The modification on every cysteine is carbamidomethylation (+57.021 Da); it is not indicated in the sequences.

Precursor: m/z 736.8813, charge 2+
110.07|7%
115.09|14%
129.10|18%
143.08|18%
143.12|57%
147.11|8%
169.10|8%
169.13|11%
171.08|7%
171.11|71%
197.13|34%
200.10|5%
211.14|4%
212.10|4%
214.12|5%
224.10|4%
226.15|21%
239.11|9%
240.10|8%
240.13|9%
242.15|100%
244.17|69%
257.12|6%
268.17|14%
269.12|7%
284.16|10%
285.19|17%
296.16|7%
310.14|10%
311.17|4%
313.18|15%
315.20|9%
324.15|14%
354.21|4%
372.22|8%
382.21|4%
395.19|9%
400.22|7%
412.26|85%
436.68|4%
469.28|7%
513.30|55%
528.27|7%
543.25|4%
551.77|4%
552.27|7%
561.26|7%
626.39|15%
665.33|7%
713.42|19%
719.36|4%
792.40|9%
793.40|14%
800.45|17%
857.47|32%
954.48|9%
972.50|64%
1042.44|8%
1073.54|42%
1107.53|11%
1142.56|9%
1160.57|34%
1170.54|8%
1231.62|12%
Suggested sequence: GLAASTN(+0.98)GSSITPAPK
Match confidence: 99%
Modified residues: deamidation on N7
Precursor mass error: -2.6 ppm
Cleavages seen: 14 of 15
Species: Homo sapiens
Neutral mass: 1471.748 Da
Stretches of unproven order: G1-L2
Peak annotations: 147.11 = y1+; 244.17 = y2+; 315.20 = y3+; 412.26 = y4+; 513.30 = y5+; 626.39 = y6+; 713.42 = y7+; 800.45 = y8+; 857.47 = y9+; 972.50 = y10+; 1073.54 = y11+; 1160.57 = y12+; 1231.62 = y13+; 171.11 = b2+; 242.15 = b3+; 313.18 = b4+; 400.22 = b5+; 129.10 = y1-H2O+; 226.15 = y2-H2O+; 954.48 = y10-H2O+; 528.27 = y11-H2O++; 1142.56 = y12-H2O+; 382.21 = b5-H2O+; 143.12 = a2+; 285.19 = a4+; 372.22 = a5+; 115.09 = int. AA-CO; 143.08 = int. AA; 169.10 = int. PA

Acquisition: The origin of the sample is Homo sapiens. How were the ions fragmented? By HCD.